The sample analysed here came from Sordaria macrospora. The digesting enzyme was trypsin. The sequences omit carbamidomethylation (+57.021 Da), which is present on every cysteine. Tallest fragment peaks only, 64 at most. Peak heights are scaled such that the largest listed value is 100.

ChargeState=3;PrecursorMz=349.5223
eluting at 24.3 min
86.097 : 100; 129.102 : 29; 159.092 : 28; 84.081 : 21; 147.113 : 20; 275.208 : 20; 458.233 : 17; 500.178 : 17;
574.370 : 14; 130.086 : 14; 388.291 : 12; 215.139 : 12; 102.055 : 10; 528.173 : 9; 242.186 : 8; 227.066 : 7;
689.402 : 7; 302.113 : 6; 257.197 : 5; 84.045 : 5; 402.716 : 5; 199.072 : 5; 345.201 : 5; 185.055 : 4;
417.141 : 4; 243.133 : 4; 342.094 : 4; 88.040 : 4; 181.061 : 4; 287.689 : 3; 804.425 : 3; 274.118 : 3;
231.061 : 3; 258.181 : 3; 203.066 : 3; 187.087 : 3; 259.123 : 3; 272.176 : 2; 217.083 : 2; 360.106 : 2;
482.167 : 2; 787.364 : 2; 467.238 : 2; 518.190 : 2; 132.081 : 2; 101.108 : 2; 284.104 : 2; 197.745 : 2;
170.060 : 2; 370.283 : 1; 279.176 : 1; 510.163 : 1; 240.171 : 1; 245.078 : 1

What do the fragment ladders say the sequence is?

The precursor's neutral mass is 1045.545 Da, given m/z 349.5223 and charge 3+.

y series (read from the C-terminus; start 19.018, water plus a proton):
y1 147.113: +128.095 = K
y2 275.208: +128.095 = K
y3 388.291: +113.083 = L/I
y4 574.370: +186.079 = W
y5 689.402: +115.032 = D
y6 804.425: +115.023 = D
Last y ion to whole peptide (MH+): 242.13 = a gap that could be E + L/I, or K + N

From these steps alone: [gap 242.13]DDWLKK. Leu and Ile weigh the same, so both are written L.

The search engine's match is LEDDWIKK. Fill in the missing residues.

LE weighs 242.127, for the gap of 242.13.
Its calculated mass is 1045.544 Da, and the precursor gives 1045.545.

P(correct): 0.99
Fragment annotation: 84.045 -> immonium E-18 | 84.081 -> immonium K-17 | 86.097 -> immonium L/I | 88.040 -> immonium D | 101.108 -> immonium K | 102.055 -> immonium E | 129.102 -> y1-18 | 130.086 -> y1-17 | 147.113 -> y1 | 159.092 -> immonium W | 203.066 -> internal DD-28 | 215.139 -> a2 | 217.083 -> internal ED-28 | 227.066 -> internal ED-18 | 231.061 -> internal DD | 242.186 -> internal IK | 243.133 -> b2 | 245.078 -> internal ED | 257.197 -> y2-18 | 258.181 -> y2-17 | 274.118 -> internal DW-28 | 275.208 -> y2 | 279.176 -> y4-17(2+) | 287.689 -> y4(2+) | 302.113 -> internal DW | 342.094 -> internal EDD-18 | 345.201 -> y5(2+) | 360.106 -> internal EDD | 370.283 -> y3-18 | 388.291 -> y3 | 402.716 -> y6(2+) | 417.141 -> internal DDW | 458.233 -> y7-18(2+) | 467.238 -> y7(2+) | 574.370 -> y4 | 689.402 -> y5 | 804.425 -> y6